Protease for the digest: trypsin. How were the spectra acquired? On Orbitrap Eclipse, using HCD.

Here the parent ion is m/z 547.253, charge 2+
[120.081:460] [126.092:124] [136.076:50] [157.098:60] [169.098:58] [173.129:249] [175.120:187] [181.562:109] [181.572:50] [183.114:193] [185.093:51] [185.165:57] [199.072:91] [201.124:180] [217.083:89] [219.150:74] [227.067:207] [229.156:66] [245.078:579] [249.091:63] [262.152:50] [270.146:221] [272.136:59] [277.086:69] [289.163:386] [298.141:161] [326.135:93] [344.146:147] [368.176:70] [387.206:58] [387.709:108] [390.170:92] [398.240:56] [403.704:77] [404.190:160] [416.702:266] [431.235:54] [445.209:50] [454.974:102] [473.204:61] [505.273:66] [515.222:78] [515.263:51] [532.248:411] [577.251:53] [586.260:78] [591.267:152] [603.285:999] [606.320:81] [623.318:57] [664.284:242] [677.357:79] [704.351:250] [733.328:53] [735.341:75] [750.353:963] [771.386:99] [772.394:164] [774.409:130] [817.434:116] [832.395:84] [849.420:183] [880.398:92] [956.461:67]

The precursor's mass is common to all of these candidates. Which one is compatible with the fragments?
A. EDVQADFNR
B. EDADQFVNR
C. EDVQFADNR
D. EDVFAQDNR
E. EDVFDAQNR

D; EDVFAQDNR. For the b and y ions, the match counts are 6 for A, 4 for B, 7 for C, 9 for D and 7 for E.

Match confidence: 99%
Peak identities: 603.29 is y5; 750.35 is y6; 245.08 is b2; 120.08 is imm F; 532.25 is y4; 289.16 is y2; 416.70 is y7-NH3(2+); 227.07 is b2-H2O; 175.12 is y1; 849.42 is y7; 404.19 is y3; 344.15 is b3; 326.14 is b3-H2O; 217.08 is a2; 832.40 is y7-NH3; 515.22 is y4-NH3; 586.26 is y5-NH3; 473.20 is b4-H2O; 272.14 is y2-NH3; 733.33 is y6-NH3